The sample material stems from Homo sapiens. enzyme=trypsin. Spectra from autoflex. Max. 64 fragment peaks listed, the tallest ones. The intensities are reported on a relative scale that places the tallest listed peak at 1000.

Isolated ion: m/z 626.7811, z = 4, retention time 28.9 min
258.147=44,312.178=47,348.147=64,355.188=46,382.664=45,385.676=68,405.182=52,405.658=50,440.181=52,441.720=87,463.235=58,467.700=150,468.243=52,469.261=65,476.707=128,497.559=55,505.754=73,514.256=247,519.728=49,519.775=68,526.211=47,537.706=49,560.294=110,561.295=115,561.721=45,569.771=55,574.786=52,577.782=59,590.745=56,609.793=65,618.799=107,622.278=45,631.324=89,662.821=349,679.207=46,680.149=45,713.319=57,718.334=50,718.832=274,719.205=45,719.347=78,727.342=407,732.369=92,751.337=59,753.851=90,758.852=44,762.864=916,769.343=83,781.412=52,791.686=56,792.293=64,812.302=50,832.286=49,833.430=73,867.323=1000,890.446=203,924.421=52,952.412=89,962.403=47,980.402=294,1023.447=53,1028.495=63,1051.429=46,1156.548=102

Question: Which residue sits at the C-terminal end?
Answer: Arginine, i.e. R.

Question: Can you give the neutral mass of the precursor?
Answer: M = (m/z − 1.00728) × 4 = 2503.095 Da.

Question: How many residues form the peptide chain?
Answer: 22 residues long.

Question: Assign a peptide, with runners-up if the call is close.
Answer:
* LRS(ph)EEDGLAEAPEHGTTATFHR 0.99

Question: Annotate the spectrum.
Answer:
y2	312.178
b5^2	348.147
b6^2	405.658
b8-H3PO4^2	441.720
y9^2	514.256
y4	560.294
y10-H2O^2	569.771
b10^2	590.745
y11-NH3^2	618.799
parent-H2O^4	622.278
y5	631.324
y12^2	662.821
y13-H2O^2	718.334
y13-NH3^2	718.832
y13^2	727.342
y6	732.369
y14-H2O^2	753.851
b14-H3PO4^2	758.852
y14^2	762.864
b7-H3PO4	769.343
b6-H2O	792.293
y7	833.430
b7	867.323
y8	890.446
a8	952.412
b8-H2O	962.403
b8	980.402
b19^2	1023.447
b9	1051.429
y10	1156.548

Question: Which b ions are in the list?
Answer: b5, b6, b7, b8, b9, b10 and b19.

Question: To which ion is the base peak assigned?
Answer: You are looking at b7 at m/z 867.323, which corresponds to the first 7 residues (LRSEEDG), charge 1+.

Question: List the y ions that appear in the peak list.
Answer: y2, y4, y5, y6, y7, y8, y9, y10, y12, y13 and y14.

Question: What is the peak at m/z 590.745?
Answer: Identity of m/z 590.745: b10^2 - the first 10 residues (LRSEEDGLAE), charge 2+.